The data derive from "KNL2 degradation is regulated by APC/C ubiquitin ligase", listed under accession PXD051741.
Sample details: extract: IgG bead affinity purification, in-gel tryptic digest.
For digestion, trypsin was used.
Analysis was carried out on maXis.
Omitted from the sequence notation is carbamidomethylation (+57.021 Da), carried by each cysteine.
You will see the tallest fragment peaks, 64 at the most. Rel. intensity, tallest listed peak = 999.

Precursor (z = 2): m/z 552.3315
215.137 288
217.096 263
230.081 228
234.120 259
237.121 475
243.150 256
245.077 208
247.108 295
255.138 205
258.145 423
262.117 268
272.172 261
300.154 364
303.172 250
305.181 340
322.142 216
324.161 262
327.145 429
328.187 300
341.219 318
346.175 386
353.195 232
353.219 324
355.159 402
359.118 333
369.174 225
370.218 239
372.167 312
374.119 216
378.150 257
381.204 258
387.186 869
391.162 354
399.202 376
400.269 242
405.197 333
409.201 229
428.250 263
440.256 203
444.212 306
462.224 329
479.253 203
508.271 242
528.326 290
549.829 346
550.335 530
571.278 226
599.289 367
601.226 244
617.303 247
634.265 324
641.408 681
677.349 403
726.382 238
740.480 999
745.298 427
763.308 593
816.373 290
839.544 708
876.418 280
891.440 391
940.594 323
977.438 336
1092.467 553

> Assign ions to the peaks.
y6 (740.48); y7 (839.54); y5 (641.41); a2 (237.12); b3-18 (346.18); y8 (940.59); VIQ internal (341.22); b2-18 (247.11); y4 (528.33); y2 (272.17); y3 (400.27)

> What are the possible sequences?
YTVVIQKPR
Match probability: 99%